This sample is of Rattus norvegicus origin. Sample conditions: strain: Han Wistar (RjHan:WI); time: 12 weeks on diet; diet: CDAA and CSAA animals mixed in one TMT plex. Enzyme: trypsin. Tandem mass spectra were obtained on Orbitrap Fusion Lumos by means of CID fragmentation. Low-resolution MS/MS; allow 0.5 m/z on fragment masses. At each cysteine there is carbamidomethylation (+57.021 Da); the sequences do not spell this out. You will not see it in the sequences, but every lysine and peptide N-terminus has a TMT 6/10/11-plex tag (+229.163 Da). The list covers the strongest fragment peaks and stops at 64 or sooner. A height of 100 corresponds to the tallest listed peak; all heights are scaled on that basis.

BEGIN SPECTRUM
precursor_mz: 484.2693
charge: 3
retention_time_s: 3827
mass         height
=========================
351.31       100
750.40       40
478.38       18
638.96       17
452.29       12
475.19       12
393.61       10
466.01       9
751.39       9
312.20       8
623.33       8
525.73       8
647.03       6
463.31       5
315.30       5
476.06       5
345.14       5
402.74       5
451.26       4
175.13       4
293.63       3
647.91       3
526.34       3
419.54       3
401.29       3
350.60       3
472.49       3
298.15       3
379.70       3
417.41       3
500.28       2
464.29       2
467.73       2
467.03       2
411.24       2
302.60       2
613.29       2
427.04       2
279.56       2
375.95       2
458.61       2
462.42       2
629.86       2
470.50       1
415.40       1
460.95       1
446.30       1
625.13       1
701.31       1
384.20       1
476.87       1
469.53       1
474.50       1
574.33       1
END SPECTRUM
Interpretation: AREDHLVPER - 0.99
Mods: only the fixed ones | Formula: C59[13C]4H104N19[15N]O19 | Precursor mass error: -2.1 ppm | Cleavages seen: 5 of 9 | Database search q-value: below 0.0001 | Protein match: Inter-alpha-trypsin inhibitor heavy chain H3 (Itih3, Q63416) | Location: 376-385 | Organism: Rattus norvegicus | Observed mass: 1449.786 Da
Ions assigned:
175.13,y1
401.29,y3
500.28,y4
613.29,y5
750.40,y6
638.96,b9++
312.20,b6-H2O+++ or b6-NH3+++
351.31,b4++ or b7+++
478.38,parent-H2O+++
751.39,y6 M+1